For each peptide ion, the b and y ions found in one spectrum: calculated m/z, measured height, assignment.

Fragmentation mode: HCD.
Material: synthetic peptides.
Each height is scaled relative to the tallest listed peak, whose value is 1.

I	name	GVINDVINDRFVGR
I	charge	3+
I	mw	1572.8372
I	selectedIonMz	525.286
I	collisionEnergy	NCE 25
# Mass	int	annotation
157.097	0.113	b2
175.119	0.006	y1
232.140	0.002	y2
270.181	0.047	b3
317.693	0.018	y5²⁺
331.209	0.003	y3
375.206	0.006	y6²⁺
384.224	0.007	b4
432.228	0.039	y7²⁺
478.277	0.003	y4
488.770	0.159	y8²⁺
499.251	0.009	b5
538.304	0.164	y9²⁺
595.817	0.316	y10²⁺
598.320	0.005	b6
634.378	0.013	y5
652.839	1.000	y11²⁺
700.370	0.007	b13²⁺
709.381	0.719	y12²⁺
$$$$

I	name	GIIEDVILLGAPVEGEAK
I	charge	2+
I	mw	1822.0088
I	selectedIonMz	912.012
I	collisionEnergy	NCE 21
# Mass	int	annotation
533.257	0.086	y5
627.335	0.192	b6
729.378	0.154	y7
740.419	0.233	b7
800.415	0.181	y8
826.959	0.334	y16²⁺
853.503	0.358	b8
857.436	1.000	y9
966.587	0.465	b9
970.520	0.249	y10
1023.608	0.087	b10
1083.604	0.200	y11
1094.646	0.077	b11
1196.688	0.097	y12
$$$$

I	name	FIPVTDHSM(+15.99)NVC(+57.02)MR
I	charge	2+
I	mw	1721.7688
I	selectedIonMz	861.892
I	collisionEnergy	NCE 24
# Mass	int	annotation
261.160	0.023	b2
466.190	0.017	y3
525.718	0.013	y8²⁺
633.755	0.038	y10²⁺
731.815	1.000	y12²⁺
788.357	0.028	y13²⁺
913.369	0.027	y7
1050.428	0.022	y8
1165.455	0.021	y9
1266.502	0.061	y10
1462.624	0.054	y12
$$$$

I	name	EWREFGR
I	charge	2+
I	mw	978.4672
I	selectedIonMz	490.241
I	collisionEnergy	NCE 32
# Mass	int	annotation
175.119	0.098	y1
232.140	0.078	y2
316.129	0.008	b2
332.680	0.038	y5²⁺
379.209	0.174	y3
425.720	1.000	y6²⁺
472.230	0.053	b3
508.251	0.192	y4
601.273	0.038	b4
664.353	0.003	y5
748.341	0.018	b5
805.363	0.062	b6
$$$$

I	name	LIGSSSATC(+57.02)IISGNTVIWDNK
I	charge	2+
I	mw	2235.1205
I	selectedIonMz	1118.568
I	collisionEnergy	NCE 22
# Mass	int	annotation
261.156	0.169	y2
376.183	0.308	y3
562.262	0.984	y4
616.330	0.096	b7
675.346	0.646	y5
717.378	0.115	b8
990.492	0.376	b10
1005.483	0.456	y19²⁺
1046.526	0.436	y9
1103.577	0.546	b11
1133.559	1.000	y10
1246.643	0.567	y11
1359.727	0.127	y12
1519.757	0.147	y13
1561.789	0.140	b16
1620.805	0.164	y14
1674.873	0.314	b17
$$$$

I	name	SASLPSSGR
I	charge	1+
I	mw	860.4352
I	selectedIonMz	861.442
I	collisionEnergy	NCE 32
# Mass	int	annotation
175.119	0.891	y1
232.140	0.251	y2
246.108	0.644	b3
319.172	0.153	y3
503.257	1.000	y5
616.341	0.433	y6
$$$$

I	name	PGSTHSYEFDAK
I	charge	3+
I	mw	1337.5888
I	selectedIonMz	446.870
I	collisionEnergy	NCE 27
# Mass	int	annotation
147.113	0.258	y1
155.081	0.081	b2
218.150	1.000	y2
240.614	0.263	b5²⁺
242.114	0.030	b3
284.130	0.214	b6²⁺
333.177	0.055	y3
343.161	0.048	b4
365.661	0.064	b7²⁺
386.679	0.006	y6²⁺
430.183	0.315	b8²⁺
498.725	0.108	y8²⁺
503.717	0.092	b9²⁺
549.249	0.117	y9²⁺
561.230	0.580	b10²⁺
567.252	0.057	b6
592.765	0.068	y10²⁺
596.749	0.014	b11²⁺
609.288	0.195	y5
621.275	0.604	y11²⁺
730.315	0.042	b7
772.351	0.194	y6
859.383	0.375	y7
996.442	0.025	y8
1121.453	0.031	b10
$$$$

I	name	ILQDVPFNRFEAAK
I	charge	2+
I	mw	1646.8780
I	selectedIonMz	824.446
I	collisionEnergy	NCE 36
# Mass	int	annotation
147.113	0.130	y1
218.150	0.098	y2
227.175	0.202	b2
289.187	0.080	y3
355.234	0.077	b3
418.225	0.030	y7²⁺
418.230	0.030	y4
470.261	0.191	b4
540.285	0.110	y9²⁺
565.298	0.028	y5
569.329	0.012	b5
589.819	0.062	y10²⁺
647.333	0.010	y11²⁺
711.362	0.019	y12²⁺
721.399	0.028	y6
767.904	0.023	y13²⁺
835.442	0.047	y7
982.510	0.054	y8
1079.563	1.000	y9
1083.595	0.006	b9
1178.632	0.185	y10
1293.659	0.153	y11
1359.706	0.030	b11
1421.717	0.069	y12
1430.743	0.010	b12
1534.801	0.004	y13
$$$$

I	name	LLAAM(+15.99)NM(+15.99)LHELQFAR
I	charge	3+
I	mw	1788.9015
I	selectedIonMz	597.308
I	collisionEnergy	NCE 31
# Mass	int	annotation
175.119	0.060	y1
227.175	0.323	b2
246.156	0.031	y2
298.213	0.067	b3
369.250	0.005	b4
393.224	0.064	y3
450.738	0.026	y7²⁺
507.280	0.015	y8²⁺
521.283	0.073	y4
580.798	0.035	y9²⁺
634.367	0.119	y5
637.819	0.155	y10²⁺
711.337	0.228	y11²⁺
746.855	0.329	y12²⁺
763.410	0.170	y6
782.374	1.000	y13²⁺
838.916	0.135	y14²⁺
900.469	0.224	y7
1013.553	0.103	y8
1160.588	0.020	y9
1274.631	0.023	y10
$$$$

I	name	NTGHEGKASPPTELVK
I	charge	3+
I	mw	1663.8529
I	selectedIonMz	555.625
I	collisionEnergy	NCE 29
# Mass	int	annotation
147.113	0.247	y1
216.098	0.180	b2
246.181	0.073	y2
273.119	0.017	b3
343.708	0.043	y6²⁺
359.265	0.053	y3
362.672	0.017	b7²⁺
392.234	1.000	y7²⁺
398.191	0.072	b8²⁺
410.178	0.062	b4
435.750	0.072	y8²⁺
441.707	0.236	b9²⁺
490.233	0.117	b10²⁺
539.221	0.086	b5
563.827	0.052	y11²⁺
589.356	0.025	y5
596.242	0.049	b6
628.348	0.085	y12²⁺
653.805	0.164	b13²⁺
686.408	0.579	y6
696.878	0.169	y13²⁺
710.347	0.173	b14²⁺
724.337	0.098	b7
725.388	0.522	y14²⁺
759.881	0.054	b15²⁺
775.912	0.115	y15²⁺
783.461	0.691	y7
795.374	0.063	b8
870.493	0.196	y8
882.406	0.186	b9
941.530	0.118	y9
1126.647	0.029	y11
$$$$